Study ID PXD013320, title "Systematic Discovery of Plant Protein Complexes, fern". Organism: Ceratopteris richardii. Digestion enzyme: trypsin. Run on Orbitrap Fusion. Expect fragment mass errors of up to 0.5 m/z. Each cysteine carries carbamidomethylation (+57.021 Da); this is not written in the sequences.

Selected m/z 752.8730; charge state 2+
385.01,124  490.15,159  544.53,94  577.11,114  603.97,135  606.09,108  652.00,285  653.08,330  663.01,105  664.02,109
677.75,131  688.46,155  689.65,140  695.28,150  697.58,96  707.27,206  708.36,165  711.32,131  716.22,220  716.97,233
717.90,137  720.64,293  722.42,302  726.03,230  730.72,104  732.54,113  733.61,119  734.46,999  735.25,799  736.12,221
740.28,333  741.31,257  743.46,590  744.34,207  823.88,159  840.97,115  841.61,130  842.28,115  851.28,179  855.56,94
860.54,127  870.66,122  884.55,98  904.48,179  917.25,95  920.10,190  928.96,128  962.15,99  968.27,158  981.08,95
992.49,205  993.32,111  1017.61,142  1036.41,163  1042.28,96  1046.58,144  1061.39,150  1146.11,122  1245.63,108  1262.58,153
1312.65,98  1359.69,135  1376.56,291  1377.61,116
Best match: KDEDLSEEDLALK
Posterior probability: 90%
Mods: none
Calculated mass: 1503.7304 Da
Source protein: RPN1 N-terminal domain-containing protein (KP509_33G015600, A0A8T2QNJ7)
Residues: 32-44
Organism: Ceratopteris richardii
Measured neutral mass: 1503.731 Da
Residues whose order the peaks leave open: D2-D4, S6-D9, L10-A11, L12-K13
Fragment matches: y6 or b6 at 688.46; parent-H2O²⁺ at 743.46; y8 at 904.48; y9 at 1017.61; b9 at 1061.39; b11 at 1245.63; y12 at 1376.56; y12 13C at 1377.61